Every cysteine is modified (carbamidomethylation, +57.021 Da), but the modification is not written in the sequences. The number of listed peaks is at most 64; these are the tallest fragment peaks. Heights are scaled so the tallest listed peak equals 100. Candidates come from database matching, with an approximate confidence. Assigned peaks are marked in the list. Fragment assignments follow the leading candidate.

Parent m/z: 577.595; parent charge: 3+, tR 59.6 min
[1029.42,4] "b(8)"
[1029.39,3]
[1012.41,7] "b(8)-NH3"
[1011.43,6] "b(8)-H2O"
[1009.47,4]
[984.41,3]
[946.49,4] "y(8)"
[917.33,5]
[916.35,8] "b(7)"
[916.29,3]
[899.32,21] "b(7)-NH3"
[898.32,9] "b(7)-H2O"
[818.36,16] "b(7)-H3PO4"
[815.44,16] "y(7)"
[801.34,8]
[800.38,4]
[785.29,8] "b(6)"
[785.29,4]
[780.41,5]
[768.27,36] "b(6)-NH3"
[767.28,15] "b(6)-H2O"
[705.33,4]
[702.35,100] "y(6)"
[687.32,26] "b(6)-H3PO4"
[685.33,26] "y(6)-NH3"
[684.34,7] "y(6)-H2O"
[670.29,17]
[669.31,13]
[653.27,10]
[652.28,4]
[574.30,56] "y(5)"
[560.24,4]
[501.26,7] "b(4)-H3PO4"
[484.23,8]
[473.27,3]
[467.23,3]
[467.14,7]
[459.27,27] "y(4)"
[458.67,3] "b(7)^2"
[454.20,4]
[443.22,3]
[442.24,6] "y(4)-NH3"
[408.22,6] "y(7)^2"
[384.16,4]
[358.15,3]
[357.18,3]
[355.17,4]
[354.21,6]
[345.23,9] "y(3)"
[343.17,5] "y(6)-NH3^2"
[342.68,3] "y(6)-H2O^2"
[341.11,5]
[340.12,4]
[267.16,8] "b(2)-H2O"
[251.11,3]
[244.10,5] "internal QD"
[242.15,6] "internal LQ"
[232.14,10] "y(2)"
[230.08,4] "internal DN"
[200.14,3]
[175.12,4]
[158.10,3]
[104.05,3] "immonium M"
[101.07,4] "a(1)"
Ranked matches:
#1 QRS[Phospho]FADMLQDNLGR - 0.99
Formula: C68H112N23O26PS
Calculated mass: 1729.7607 Da
Cleavages seen: 7 of 13
Stretches of unproven order: Q1-D6, G13-R14

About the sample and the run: Digestion enzyme: trypsin. Which instrument? TripleTOF 5600.